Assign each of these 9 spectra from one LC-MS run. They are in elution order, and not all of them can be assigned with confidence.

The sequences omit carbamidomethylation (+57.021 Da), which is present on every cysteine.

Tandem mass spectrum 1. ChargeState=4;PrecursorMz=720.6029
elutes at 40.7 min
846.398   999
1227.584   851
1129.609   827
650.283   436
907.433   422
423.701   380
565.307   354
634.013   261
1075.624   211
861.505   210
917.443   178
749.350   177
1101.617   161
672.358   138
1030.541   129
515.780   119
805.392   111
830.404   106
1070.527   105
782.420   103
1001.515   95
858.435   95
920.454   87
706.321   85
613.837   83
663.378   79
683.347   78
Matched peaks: 650.283 (y6), 749.350 (y7 +V), 846.398 (y8 +P), 423.701 (y8^2+), 917.443 (y9 +A), 1030.541 (y10 +L), 920.454 (y17-H3PO4^2+), 683.347 (b8-H2O)
Best hit: ETAAGGLTLKEERS(ph)PQTLAPVGEDAMK (low, 45%); else ET(ph)AAGGLTLKEERSPQTLAPVGEDAMK (very low, 5%); else ETAAGGLTLKEERSPQT(ph)LAPVGEDAMK (very low, 5%)
Measured neutral mass: 2878.382 Da

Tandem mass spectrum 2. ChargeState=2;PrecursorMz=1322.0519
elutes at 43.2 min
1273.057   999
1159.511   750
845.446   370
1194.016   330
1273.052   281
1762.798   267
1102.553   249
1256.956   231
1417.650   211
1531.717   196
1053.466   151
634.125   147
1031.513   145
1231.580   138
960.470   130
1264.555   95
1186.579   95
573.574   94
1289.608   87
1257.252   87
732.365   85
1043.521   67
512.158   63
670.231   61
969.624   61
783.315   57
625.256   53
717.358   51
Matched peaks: 732.365 (y6), 845.446 (y7 +L), 960.470 (y8 +D), 1031.513 (y9 +A), 1102.553 (y10 +A), 1231.580 (y11 +E), 1417.650 (y12 +W), 1531.717 (y13 +N), 1762.798 (y16 +GSS), 1053.466 (y19^2+ +DDL), 1159.511 (y21^2+ +PD), 1194.016 (y22-H3PO4^2+), 670.231 (b7-H3PO4), 783.315 (b8-H3PO4), 1273.057 (precursor-H3PO4^2+)
Best hit: SAS(ph)PDDDLGSSNWEAADLGNEERK (very high, 98%)
Molecular formula: C104H160N31O48P | Precursor error: +4.6 ppm | Taxon: Homo sapiens | Measured neutral mass: 2642.089 Da

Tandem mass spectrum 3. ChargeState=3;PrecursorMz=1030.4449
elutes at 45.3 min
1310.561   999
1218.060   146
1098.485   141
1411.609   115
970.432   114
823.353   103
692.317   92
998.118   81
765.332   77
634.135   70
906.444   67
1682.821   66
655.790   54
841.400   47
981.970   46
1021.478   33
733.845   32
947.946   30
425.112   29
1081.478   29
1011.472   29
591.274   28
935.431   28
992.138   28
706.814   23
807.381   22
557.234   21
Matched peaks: 591.274 (y5), 692.317 (y6 +T), 823.353 (y7 +M), 970.432 (y8 +F), 1098.485 (y9 +Q), 1310.561 (y11 +PD), 655.790 (y11^2+), 1411.609 (y12 +T), 1218.060 (y21^2+), 425.112 (b3 +S(ph)QE), 1081.478 (y9-NH3), 557.234 (b5-H3PO4), 807.381 (b7-H3PO4), 906.444 (b8-H3PO4), 841.400 (b15-H3PO4^2+), 1011.472 (b18-H3PO4^2+)
Best hit: S(ph)QEMVHLVNKESSETPDQFMTADETR (high, 90%)
Molecular formula: C124H198N35O51PS2 | Precursor error: -0.8 ppm | Taxon: Homo sapiens | Measured neutral mass: 3088.313 Da

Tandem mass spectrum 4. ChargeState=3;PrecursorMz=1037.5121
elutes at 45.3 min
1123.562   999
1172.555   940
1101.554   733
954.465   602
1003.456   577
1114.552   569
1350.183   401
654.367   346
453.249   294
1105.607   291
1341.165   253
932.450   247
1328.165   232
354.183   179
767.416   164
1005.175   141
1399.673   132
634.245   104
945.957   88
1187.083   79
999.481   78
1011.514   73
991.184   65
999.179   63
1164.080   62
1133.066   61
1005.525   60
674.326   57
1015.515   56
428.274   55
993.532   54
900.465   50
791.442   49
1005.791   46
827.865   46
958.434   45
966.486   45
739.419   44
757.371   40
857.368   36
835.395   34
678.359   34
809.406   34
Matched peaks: 428.274 (y3 +RPR), 654.367 (y5 +PE), 835.395 (y6 +T(ph)), 1003.456 (y18^2+), 1172.555 (y21^2+ +PQL), 767.416 (b7), 1105.607 (b10 +PQL), 954.465 (y18-H3PO4^2+), 1123.562 (y21-H3PO4^2+), 453.249 (int PQGAV)
Best hit: KWPQGAVPQLPPSAPATSEMTTT(ph)PERPR (very low, 35%); else KWPQGAVPQLPPSAPATS(ph)EMTTTPERPR (very low, 5%)
Measured neutral mass: 3109.514 Da

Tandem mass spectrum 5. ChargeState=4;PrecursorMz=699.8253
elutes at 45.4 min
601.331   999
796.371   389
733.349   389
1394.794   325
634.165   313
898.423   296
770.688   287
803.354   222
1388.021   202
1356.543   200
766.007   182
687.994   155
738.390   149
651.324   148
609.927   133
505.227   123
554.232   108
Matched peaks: 601.331 (y5), 738.390 (y6 +H), 898.423 (y7 +C), 733.349 (y12^2+), 766.007 (y19^3+), 505.227 (y8-H2O^2+), 796.371 (y14-H3PO4^2+)
Best hit: TGTLQDLIQHGS(ph)PINNECHPSLER (moderate, 80%)
Measured neutral mass: 2795.272 Da

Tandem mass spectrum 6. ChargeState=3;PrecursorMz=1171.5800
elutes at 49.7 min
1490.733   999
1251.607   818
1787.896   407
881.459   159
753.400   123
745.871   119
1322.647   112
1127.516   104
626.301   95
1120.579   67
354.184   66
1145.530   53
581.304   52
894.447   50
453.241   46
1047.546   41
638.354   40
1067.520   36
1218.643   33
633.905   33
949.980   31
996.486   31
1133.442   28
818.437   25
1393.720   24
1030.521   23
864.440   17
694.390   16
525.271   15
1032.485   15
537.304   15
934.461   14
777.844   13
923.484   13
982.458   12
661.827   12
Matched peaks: 753.400 (y6), 881.459 (y7 +Q), 996.486 (y8 +D), 1067.520 (y9 +A), 1251.607 (y11 +PS), 626.301 (y11^2+), 1322.647 (y12 +A), 661.827 (y12^2+), 1490.733 (y14 +PA), 745.871 (y14^2+), 1787.896 (y17 +PSL), 894.447 (y17^2+), 1145.530 (b10), 864.440 (y7-NH3), 949.980 (y18-NH3^2+), 934.461 (b9-H3PO4), 1047.546 (b10-H3PO4), 1127.516 (b10-H2O), 537.304 (int PSLPAA), 581.304 (int PQQVQ), 638.354 (int PPTTQL)
Best hit: QTPT(ph)PPTTQLPQQVQPSLPAAPSADQPQQQPR (very low, 25%); else QT(ph)PTPPTTQLPQQVQPSLPAAPSADQPQQQPR (very low, 20%); else QTPTPPT(ph)TQLPQQVQPSLPAAPSADQPQQQPR (very low, 20%); else QTPTPPTT(ph)QLPQQVQPSLPAAPSADQPQQQPR (very low, 20%)
Taxon: Homo sapiens | Measured neutral mass: 3511.718 Da

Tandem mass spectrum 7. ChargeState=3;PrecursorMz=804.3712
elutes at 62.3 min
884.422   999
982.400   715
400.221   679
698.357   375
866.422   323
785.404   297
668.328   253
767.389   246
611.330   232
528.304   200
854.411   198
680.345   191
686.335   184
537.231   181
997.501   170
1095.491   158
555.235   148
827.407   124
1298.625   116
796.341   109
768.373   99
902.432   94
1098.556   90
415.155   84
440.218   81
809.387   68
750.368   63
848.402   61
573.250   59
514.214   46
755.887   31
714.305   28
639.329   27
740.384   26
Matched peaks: 796.341 (y6), 982.400 (y8 +GE), 1095.491 (y9 +L), 573.250 (b5), 686.335 (b6 +L), 785.404 (b7 +V), 611.330 (y5-H3PO4), 698.357 (y6-H3PO4), 827.407 (y7-H3PO4), 884.422 (y8-H3PO4), 997.501 (y9-H3PO4), 1098.556 (y10-H3PO4), 440.218 (b4-H2O), 555.235 (b5-H2O), 668.328 (b6-H2O), 767.389 (b7-H2O), 768.373 (b7-NH3), 1298.625 (b12-H2O)
Best hit: ENLTDLVVDTDTLGEST(ph)QPQR (high, 85%); else ENLTDLVVDTDTLGES(ph)TQPQR (very low, 5%)
Molecular formula: C96H160N27O43P | Precursor error: +0.7 ppm | Taxon: Homo sapiens | Measured neutral mass: 2410.092 Da

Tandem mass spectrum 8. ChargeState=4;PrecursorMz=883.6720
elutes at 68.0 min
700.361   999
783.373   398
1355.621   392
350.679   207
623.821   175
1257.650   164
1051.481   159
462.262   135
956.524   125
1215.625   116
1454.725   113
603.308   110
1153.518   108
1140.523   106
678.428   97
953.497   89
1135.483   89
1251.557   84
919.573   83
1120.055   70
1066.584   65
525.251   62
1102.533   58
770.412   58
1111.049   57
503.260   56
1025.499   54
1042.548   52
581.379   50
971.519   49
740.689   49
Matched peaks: 603.308 (y5), 700.361 (y6 +P), 350.679 (y6^2+), 1051.481 (y9 +GLT(ph)), 525.251 (b6), 1215.625 (b14), 953.497 (y9-H3PO4), 1066.584 (y10-H3PO4)
Best hit: GAMPPAPVPAGTPAPPGPATMMPDGTLGLT(ph)PPTTER (low, 60%)
Measured neutral mass: 3530.659 Da

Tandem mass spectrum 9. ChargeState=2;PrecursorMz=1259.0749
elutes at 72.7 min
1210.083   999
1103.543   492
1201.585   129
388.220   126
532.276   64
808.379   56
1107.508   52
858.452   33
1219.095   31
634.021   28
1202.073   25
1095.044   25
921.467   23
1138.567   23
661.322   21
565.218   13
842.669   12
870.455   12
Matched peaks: 388.220 (y4), 532.276 (y6 +GS), 661.322 (y7 +E), 808.379 (y8 +F), 921.467 (y9 +L), 1103.543 (y20^2+), 565.218 (b5), 1095.044 (y20-NH3^2+), 1107.508 (b11-H3PO4), 1210.083 (precursor-H3PO4^2+)
Best hit: SGS(ph)PRPTEPTDFLMLFEGSPSGK (moderate, 70%); else S(ph)GSPRPTEPTDFLMLFEGSPSGK (very low, 15%)
Taxon: Homo sapiens | Measured neutral mass: 2516.135 Da

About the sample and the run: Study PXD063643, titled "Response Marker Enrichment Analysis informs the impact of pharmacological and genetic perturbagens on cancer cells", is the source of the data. Source species: Homo sapiens. This study builds and validates an enrichment method, Response Marker Enrichment Analysis, for inferring the effects of drugs on cancer cells from proteomics data. In this phosphoproteomics set, three acute myeloid leukaemia cell lines (P31/FUJ, MV4-11, HL-60) were treated with cytarabine for 2, 6 or 24 hours or left as controls, in triplicate, to build compound activity marker signatures. Recorded for this sample: strain: HL-60; material: acute myeloid leukaemia cell line cells; health: acute myeloid leukaemia; treatment: cytarabine; dose: 2 µM; time: 2 h; extract: phosphopeptide enrichment (TiO2). The digest was prepared with trypsin. Which instrument? Q Exactive.